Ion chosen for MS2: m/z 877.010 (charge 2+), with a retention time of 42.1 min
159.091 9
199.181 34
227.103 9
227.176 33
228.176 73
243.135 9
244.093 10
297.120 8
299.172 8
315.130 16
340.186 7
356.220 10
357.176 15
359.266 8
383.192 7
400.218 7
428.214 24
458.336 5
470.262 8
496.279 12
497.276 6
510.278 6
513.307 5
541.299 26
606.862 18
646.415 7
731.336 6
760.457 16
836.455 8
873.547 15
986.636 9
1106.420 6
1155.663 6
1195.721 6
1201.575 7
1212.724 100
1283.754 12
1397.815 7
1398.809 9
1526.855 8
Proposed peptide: ILENAPELLNSTVLVK
Probability correct: 0.99
Also possible: -
Mods: none
Molecular formula: C79H137N19O25
Calculated monoisotopic mass: 1752.0033 Da
Bond coverage: 10 of 15
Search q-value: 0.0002
Protein match: ATP binding cassette subfamily A member 14 (ABCA14, F6UX18)
Residues: 1306-1321
Observed mass: 1752.005 Da
Stretches of unproven order: P6-E7, S11-T12, L14-K16
Fragment annotation:
159.091 9 unassigned
199.181 34 a2+
227.103 9 internal PE
227.176 33 b2+
228.176 73 unassigned
243.135 9 internal LE
244.093 10 internal EN
297.120 8 internal ENA-H2O
299.172 8 unassigned
315.130 16 internal ENA
340.186 7 internal PEL
356.220 10 b3+
357.176 15 internal LEN
359.266 8 y3+
383.192 7 unassigned
400.218 7 unassigned
428.214 24 internal LENA
458.336 5 y4+
470.262 8 b4+
496.279 12 unassigned
497.276 6 unassigned
510.278 6 unassigned
513.307 5 a5+
541.299 26 b5+
606.862 18 y11++
646.415 7 y6+
731.336 6 unassigned
760.457 16 y7+
836.455 8 unassigned
873.547 15 y8+
986.636 9 y9+
1106.420 6 unassigned
1155.663 6 unassigned
1195.721 6 unassigned
1201.575 7 unassigned
1212.724 100 y11+
1283.754 12 y12+
1397.815 7 y13+
1398.809 9 y13+ M+1
1526.855 8 y14+

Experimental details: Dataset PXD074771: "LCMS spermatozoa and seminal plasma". Sample organism: Equus caballus. Sample details: material: spermatozoa (semen pellet). Proteins were cut into peptides with trypsin. Fragmentation: HCD; instrument: Q Exactive HF.